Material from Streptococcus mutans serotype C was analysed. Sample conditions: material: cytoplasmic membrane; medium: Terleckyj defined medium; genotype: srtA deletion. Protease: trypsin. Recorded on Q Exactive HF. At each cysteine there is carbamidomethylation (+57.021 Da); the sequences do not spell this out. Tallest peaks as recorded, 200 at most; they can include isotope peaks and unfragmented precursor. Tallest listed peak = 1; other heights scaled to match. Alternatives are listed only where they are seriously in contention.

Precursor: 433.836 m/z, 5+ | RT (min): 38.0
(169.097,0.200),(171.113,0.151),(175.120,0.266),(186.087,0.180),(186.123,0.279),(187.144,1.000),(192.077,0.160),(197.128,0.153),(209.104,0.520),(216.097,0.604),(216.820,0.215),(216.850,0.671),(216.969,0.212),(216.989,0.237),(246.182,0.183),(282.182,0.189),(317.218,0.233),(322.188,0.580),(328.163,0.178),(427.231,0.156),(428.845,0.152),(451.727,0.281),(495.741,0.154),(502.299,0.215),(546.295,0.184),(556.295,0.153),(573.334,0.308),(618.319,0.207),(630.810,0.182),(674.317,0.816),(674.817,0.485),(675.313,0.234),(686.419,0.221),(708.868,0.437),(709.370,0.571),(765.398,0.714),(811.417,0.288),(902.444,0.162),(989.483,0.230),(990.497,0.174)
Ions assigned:
| m/z | ion |
|---|---|
| 246.18 | y2+ +VK |
| 317.22 | y3+ +A |
| 502.30 | y5+ +GQ |
| 573.33 | y6+ +A |
| 686.42 | y7+ +I |
| 708.87 | y14++ |
| 556.30 | y16+++ +HI |
| 216.10 | b2+ +TN |
| 322.19 | LAH internal |
| 328.16 | AGQA internal |
| 709.37 | y14++ iso1 |
Potential peptides:
1) TNVLAHIGVGQDHHIAGQAVK | 0.90
Mods: none; Formula: C94H153N31O28; Calculated monoisotopic mass: 2164.1501 Da; Share of listed intensity explained: 29%; Bonds covered: 8 of 20; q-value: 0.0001; From protein: Sensor protein LytS (lytS, Q8DVB6); Location: 258-278; Species: Streptococcus mutans; Order taken from the database: T1-N2, V3-A5, H6-I7, G8-H14, G17-Q18, V20-K21